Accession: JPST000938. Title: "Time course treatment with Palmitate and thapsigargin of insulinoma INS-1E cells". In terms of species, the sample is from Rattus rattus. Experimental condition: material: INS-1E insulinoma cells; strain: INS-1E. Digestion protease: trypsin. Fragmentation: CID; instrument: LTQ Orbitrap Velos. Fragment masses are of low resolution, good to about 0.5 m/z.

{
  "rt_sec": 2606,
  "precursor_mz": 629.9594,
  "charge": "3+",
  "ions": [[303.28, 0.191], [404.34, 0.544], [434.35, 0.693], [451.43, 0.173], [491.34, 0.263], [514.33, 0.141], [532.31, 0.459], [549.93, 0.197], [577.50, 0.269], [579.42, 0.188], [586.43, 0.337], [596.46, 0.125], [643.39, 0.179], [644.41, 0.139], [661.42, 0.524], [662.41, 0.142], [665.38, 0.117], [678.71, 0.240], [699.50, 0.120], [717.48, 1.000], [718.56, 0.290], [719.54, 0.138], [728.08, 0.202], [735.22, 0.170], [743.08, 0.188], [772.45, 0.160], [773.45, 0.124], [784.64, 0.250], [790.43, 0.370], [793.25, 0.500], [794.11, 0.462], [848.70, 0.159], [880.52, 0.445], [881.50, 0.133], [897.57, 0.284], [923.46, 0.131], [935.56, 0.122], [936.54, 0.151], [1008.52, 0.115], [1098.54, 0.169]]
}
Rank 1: [iTRAQ8plex]-EGPEYW[Dioxidation]EEQTQR, probability 90%
Mass error: -1.4 ppm
Explained intensity: 76%
Bonds covered: 9 of 11
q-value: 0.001
Observed mass: 1886.856 Da
Order taken from the database: P3-E4, Q11-R12
Annotated peaks:
* 717.48 = b4
* 434.35 = b1
* 404.34 = y3
* 661.42 = y5
* 793.25 = b10²⁺
* 532.31 = y4
* 880.52 = b5
* 790.43 = y6
* 586.43 = y8²⁺
* 718.56 = b4 13C
* 577.50 = y8-H2O²⁺
* 491.34 = b2
* 784.64 = b10-H2O²⁺
* 728.08 = y11²⁺
* 549.93 = b6²⁺
* 303.28 = y2
* 743.08 = b9²⁺
* 643.39 = y5-H2O
* 1098.54 = b6
* 772.45 = y6-H2O
* 848.70 = b11-H2O²⁺
* 662.41 = y5 13C
* 514.33 = y4-H2O
* 881.50 = b5 13C
* 699.50 = y10²⁺ or b4-H2O
* 1008.52 = y7